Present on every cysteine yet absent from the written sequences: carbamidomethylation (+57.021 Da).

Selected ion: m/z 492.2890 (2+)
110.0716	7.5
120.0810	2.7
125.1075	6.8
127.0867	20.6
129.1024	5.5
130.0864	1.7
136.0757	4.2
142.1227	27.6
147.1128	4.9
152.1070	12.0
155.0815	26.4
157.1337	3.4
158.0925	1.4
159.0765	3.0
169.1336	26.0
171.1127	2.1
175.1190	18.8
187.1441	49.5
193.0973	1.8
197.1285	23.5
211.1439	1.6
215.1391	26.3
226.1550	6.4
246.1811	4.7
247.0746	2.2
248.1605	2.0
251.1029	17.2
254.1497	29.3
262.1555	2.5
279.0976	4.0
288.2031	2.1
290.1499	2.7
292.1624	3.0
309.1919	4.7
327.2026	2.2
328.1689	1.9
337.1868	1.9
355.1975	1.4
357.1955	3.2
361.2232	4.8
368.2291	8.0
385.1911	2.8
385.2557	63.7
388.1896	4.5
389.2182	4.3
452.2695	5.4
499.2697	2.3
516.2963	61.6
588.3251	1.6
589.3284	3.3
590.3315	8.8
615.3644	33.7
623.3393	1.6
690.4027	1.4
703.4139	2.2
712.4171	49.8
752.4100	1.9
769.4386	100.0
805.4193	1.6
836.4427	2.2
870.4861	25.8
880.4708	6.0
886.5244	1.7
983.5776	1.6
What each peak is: {"175.1190": "y(1)", "288.2031": "y(2)", "385.2557": "y(3)", "516.2963": "y(4)", "615.3644": "y(5)", "712.4171": "y(6)", "769.4386": "y(7)", "870.4861": "y(8)", "215.1391": "b(2)", "158.0925": "y(1)-NH3", "368.2291": "y(3)-NH3", "499.2697": "y(4)-NH3", "752.4100": "y(7)-NH3", "197.1285": "b(2)-H2O", "254.1497": "b(3)-H2O", "187.1441": "a(2)", "127.0867": "internal-GP-CO", "155.0815": "internal-GP", "159.0765": "internal-TG", "211.1439": "internal-PI", "328.1689": "internal-PVM", "355.1975": "internal-TGPV", "385.1911": "internal-GPVM"}
Sequence: LTGPVMPIR
Reliability: 99%
Other possibilities: nothing close
Mods: none
Formula: C44H78N12O11S
Explained intensity: 72%
Source protein: Large ribosomal subunit protein eL13 (Rpl13, P47963)
Residues: 150-158
Organism: Mus musculus
Observed mass: 982.563 Da
Termini: one end was not made by the enzyme
Order not shown by the fragments: none

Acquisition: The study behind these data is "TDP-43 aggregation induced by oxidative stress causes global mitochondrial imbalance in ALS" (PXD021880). Sample species: Mus musculus. The protease here was trypsin. MS used: Q Exactive HF. Fragment m/z values are singly charged equivalents where a charge could be assigned, and as recorded otherwise.